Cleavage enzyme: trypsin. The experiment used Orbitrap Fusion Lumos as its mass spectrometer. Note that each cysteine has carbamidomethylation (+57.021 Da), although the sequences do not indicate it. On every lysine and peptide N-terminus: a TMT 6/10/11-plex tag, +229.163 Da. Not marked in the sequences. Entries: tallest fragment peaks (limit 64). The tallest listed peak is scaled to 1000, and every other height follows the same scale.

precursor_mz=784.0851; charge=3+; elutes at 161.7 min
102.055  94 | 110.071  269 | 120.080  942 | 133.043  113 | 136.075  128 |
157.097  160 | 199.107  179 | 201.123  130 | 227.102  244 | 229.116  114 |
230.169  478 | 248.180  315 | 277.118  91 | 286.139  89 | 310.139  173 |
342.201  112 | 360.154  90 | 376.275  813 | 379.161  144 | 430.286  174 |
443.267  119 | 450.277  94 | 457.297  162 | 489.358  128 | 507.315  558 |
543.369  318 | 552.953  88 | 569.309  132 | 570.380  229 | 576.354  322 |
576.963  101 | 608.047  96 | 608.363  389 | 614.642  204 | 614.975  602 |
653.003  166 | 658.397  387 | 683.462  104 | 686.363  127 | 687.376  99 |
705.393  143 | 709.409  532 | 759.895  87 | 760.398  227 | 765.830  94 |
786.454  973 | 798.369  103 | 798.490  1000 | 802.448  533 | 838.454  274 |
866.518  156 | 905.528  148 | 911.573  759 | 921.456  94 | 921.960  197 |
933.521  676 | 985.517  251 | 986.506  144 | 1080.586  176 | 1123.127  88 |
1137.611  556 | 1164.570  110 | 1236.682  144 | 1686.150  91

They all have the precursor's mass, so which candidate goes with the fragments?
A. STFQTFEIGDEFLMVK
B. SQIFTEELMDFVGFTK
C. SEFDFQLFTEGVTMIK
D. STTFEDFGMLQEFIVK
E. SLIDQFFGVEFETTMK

It is E, SLIDQFFGVEFETTMK. In terms of matched b and y ions, the counts are 2 for A, 1 for B, 2 for C, 1 for D and 14 for E.

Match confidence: 0.99
Peak labels: b5 786.454; imm. F 120.080; y1 376.275; b6 933.521; y2 507.315; b8 1137.611; y4 709.409; whole tag 230.169; y3 608.363; b4 658.397; b3 543.369; y5 838.454; y6 985.517; b7 1080.586; b2 430.286; GV internal 157.097; a6 905.528; b9 1236.682; ID-CO internal 201.123; ID internal 229.116; LID internal 342.201; imm. E 102.055; EF internal 277.118; GVE internal 286.139